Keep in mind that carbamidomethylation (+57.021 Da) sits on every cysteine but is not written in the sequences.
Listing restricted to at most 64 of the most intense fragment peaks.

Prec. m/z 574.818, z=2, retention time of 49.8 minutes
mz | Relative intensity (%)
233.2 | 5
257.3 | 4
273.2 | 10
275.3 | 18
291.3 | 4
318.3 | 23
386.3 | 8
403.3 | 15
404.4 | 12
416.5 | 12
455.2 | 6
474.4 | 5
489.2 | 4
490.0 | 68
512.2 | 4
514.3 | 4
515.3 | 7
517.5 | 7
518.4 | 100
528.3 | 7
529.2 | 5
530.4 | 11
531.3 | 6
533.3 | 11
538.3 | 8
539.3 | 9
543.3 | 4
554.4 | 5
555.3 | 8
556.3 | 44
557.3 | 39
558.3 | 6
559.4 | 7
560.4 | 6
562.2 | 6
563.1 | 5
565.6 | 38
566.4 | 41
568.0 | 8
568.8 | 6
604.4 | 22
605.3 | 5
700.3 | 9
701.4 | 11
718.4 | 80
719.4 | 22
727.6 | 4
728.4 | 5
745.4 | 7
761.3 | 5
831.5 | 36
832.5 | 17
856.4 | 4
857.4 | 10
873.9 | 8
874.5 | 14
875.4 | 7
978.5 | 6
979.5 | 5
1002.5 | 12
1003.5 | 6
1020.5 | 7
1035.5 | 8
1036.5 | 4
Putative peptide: LGFINAEEKK
Estimated confidence: 0.99
Elemental formula: C52H85N13O16 | Monoisotopic mass: 1147.6237 Da | Matched intensity: 65% | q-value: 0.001 | From protein: Probable M18 family aminopeptidase 1 (apeA, P0C925) | Observed mass: 1147.621 Da | Residues whose order the peaks leave open: none
Ion assignments: 275.3 -> y2, 533.3 -> y4, 604.4 -> y5, 718.4 -> y6, 831.5 -> y7, 416.5 -> y7^2, 978.5 -> y8, 490.0 -> y8^2, 1035.5 -> y9, 518.4 -> y9^2, 318.3 -> b3, 745.4 -> b7, 874.5 -> b8, 1002.5 -> b9, 386.3 -> y3-H2O, 515.3 -> y4-H2O, 700.3 -> y6-H2O, 701.4 -> y6-NH3, 528.3 -> b5-NH3, 727.6 -> b7-H2O, 728.4 -> b7-NH3, 856.4 -> b8-H2O, 857.4 -> b8-NH3, 403.3 -> a4, 565.6 -> precursor-H2O^2, 605.3 -> y5 13C, 719.4 -> y6 13C, 832.5 -> y7 13C, 875.4 -> b8 13C, 1003.5 -> b9 13C, 1036.5 -> y9 13C

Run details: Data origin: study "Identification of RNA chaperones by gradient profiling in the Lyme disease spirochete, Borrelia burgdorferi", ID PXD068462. The sample was sourced from Borreliella burgdorferi. Sample conditions: run type: fraction series; strain: B31-5A4; material: cell lysate; medium: BSK-II medium; extract: glycerol gradient 10-40% fraction; fraction: fraction 7. Cleavage enzyme: trypsin. Precursors were fragmented using CID; instrument: LTQ Orbitrap Velos. Fragment m/z values are accurate only to about 0.5.